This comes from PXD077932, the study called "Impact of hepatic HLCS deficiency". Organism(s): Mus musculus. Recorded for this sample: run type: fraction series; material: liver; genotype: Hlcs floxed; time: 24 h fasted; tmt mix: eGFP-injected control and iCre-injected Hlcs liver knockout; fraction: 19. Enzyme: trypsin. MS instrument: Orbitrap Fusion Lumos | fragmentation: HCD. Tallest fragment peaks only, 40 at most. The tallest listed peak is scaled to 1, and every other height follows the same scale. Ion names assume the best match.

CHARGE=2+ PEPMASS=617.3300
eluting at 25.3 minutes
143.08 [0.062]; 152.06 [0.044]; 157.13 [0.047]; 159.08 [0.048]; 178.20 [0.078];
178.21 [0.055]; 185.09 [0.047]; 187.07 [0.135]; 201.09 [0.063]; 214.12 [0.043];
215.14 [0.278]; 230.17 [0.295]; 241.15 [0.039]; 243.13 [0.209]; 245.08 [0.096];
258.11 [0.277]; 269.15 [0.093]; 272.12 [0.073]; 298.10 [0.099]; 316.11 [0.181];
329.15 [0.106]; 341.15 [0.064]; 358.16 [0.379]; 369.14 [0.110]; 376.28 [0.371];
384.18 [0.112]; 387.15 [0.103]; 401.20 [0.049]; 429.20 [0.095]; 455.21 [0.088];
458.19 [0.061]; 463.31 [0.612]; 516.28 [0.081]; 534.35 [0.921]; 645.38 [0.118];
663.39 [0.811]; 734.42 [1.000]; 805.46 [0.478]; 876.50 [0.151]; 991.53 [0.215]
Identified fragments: 143.08 AA internal, 159.08 AS internal, 187.07 DA internal, 201.09 AE internal, 214.12 AAA internal, 215.14 a2, 230.17 whole tag, 243.13 b2, 245.08 ED internal, 258.11 DAA internal, 272.12 AAE internal, 298.10 EDA-H2O internal, 316.11 EDA internal, 329.15 DAAA internal, 358.16 b3, 376.28 y1, 387.15 EDAA internal, 401.20 a4, 429.20 b4, 463.31 y2, 534.35 y3, 645.38 y4-H2O, 663.39 y4, 734.42 y5, 805.46 y6, 876.50 y7, 991.53 y8
Suggested sequence: LEDAAAEASK[+229.1629] - 0.99
Modifications: a TMT 6/10/11-plex tag on K10 | Molecular formula: C49[13C]4H89N12[15N]O20 | Calculated mass: 1232.6451 Da | Explained intensity: 89% | Organism: Mus musculus | Measured neutral mass: 1232.645 Da